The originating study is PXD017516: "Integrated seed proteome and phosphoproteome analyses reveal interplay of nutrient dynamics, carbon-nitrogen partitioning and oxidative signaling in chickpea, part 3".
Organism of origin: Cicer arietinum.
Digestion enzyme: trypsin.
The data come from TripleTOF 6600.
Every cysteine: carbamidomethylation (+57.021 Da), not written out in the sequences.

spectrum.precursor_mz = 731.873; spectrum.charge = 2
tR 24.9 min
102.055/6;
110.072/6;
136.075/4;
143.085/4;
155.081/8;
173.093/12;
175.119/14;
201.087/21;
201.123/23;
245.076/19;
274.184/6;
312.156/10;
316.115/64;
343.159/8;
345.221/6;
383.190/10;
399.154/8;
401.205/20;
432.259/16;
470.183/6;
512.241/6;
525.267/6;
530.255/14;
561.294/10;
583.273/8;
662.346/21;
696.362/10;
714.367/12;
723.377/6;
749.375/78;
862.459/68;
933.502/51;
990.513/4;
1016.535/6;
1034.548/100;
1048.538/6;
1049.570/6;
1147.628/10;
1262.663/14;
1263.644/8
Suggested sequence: AEDITAISTESAVR
Certainty: 0.99
Modified residues: none; Calculated mass: 1461.7311 Da; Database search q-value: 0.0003; Observed mass: 1461.731 Da
Peaks accounted for: 1034.548 (y10); 749.375 (y7); 862.459 (y8); 316.115 (b3); 933.502 (y9); 201.123 (internal IS); 201.087 (b2); 662.346 (y6); 401.205 (internal DITA); 245.076 (internal ED); 432.259 (y4); 175.119 (y1); 530.255 (b5); 1262.663 (y12); 173.093 (a2); 714.367 (b7); 1147.628 (y11); 561.294 (y5); 696.362 (y13++); 583.273 (b6-H2O); 1016.535 (y10-H2O); 102.055 (immonium E); 274.184 (y2); 345.221 (y3); 512.241 (b5-H2O)